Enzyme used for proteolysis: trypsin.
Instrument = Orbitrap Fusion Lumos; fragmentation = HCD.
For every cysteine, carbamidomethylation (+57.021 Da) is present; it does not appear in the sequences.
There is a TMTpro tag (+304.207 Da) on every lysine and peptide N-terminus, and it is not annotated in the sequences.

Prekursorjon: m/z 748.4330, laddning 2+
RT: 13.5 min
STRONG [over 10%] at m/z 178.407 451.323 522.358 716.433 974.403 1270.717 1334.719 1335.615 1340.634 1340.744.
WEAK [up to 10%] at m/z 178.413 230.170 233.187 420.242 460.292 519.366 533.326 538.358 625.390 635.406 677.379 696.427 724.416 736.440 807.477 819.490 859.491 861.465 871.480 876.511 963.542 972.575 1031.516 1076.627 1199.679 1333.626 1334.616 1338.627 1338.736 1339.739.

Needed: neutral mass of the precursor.
Take the m/z, subtract 1.00728, multiply what remains by 2, and you get 1494.851 Da.

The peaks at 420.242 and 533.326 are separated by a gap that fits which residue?
Difference 113.084, in line with leucine or isoleucine (L/I) (residue mass 113.084).

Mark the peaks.
451.323 -> y1 | 538.358 -> y2 | 635.406 -> y3 | 819.490 -> y5 | 876.511 -> y6 | 963.542 -> y7 | 1076.627 -> y8 | 420.242 -> b1 | 533.326 -> b2 | 677.379 -> b4 | 861.465 -> b6 | 859.491 -> y6-NH3

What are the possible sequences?
DISGPSPSK 0.99

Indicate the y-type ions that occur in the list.
y1, y2, y3, y5, y6, y7 and y8.

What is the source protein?
Methylthioribulose-1-phosphate dehydratase (APIP, Q96GX9), residues 82 to 90.

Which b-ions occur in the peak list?
b1, b2, b4 and b6.